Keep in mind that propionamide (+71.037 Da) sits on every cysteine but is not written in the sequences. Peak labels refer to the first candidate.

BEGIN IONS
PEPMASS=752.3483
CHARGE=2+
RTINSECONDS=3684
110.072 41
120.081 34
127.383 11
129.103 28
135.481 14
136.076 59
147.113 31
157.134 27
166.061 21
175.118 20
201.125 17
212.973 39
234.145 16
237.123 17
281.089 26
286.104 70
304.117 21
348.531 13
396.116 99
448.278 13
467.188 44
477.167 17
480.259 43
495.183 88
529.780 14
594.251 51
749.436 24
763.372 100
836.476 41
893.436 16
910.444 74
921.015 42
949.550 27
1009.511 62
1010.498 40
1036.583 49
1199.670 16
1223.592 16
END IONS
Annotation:
175.118 y1
480.259 y4
763.372 y7
910.444 y8
1009.511 y9
1223.592 y11
166.061 b1
281.089 b2
396.116 b3
495.183 b4
594.251 b5
477.167 b4-18
467.188 a4
110.072 H immonium
120.081 F immonium
Hits:
* (fo)-HDDVVFPADASFR [0.90]
Mods: formylation on the N-terminus
Share of listed intensity explained: 53%
Cleavages seen: 8 of 12
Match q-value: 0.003
From protein: Protein amnionless (AMN, F1MQD9)
Position in protein: 139-151
Protein's organism: Bos taurus
Precursor neutral mass: 1502.682 Da
Stretches of unproven order: P7-D9, A10-F12

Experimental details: Sample from Bos taurus. Sample conditions: strain: German Holstein; material: kidney cortex and medulla; medium: total mixed ration, 15% crude protein. The proteins had been digested by trypsin. Measured on Q Exactive HF.